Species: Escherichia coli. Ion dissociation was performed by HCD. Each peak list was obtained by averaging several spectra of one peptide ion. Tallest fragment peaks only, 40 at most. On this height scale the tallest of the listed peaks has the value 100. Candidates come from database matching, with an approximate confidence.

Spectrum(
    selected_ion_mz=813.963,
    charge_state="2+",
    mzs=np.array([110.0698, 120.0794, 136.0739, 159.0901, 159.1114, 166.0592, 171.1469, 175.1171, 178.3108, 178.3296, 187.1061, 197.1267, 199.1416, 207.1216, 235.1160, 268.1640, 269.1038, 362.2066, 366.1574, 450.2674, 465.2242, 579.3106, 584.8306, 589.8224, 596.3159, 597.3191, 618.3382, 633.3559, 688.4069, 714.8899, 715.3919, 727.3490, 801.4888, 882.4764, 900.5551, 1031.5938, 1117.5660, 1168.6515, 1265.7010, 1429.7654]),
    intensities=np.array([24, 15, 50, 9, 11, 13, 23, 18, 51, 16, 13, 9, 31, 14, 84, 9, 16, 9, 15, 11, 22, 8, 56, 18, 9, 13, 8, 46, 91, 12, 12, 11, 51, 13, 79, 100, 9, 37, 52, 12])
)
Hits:
  VVYPHMVIPLFVGR, confident, 99%
Formula: C79H123N19O16S
Theoretical neutral mass: 1625.9116 Da
Matched intensity: 80%
Bonds covered: 8 of 13
Organism: Escherichia coli
Order not fixed by the main ion series: P9-G13
Explained peaks: {"175.1171": "y1+", "688.4069": "y6+", "801.4888": "y7+", "900.5551": "y8+", "1031.5938": "y9+", "1168.6515": "y10+", "584.8306": "y10++", "1265.7010": "y11+", "633.3559": "y11++", "714.8899": "y12++", "199.1416": "b2+", "362.2066": "b3+", "596.3159": "b5+", "727.3490": "b6+", "171.1469": "a2+", "207.1216": "int(PH-CO)", "235.1160": "int(PH)", "269.1038": "int(HM)", "366.1574": "int(PHM)", "465.2242": "int(PHMV)", "110.0698": "imm(H)", "120.0794": "imm(F)", "136.0739": "imm(Y)", "715.3919": "y12++ isotope"}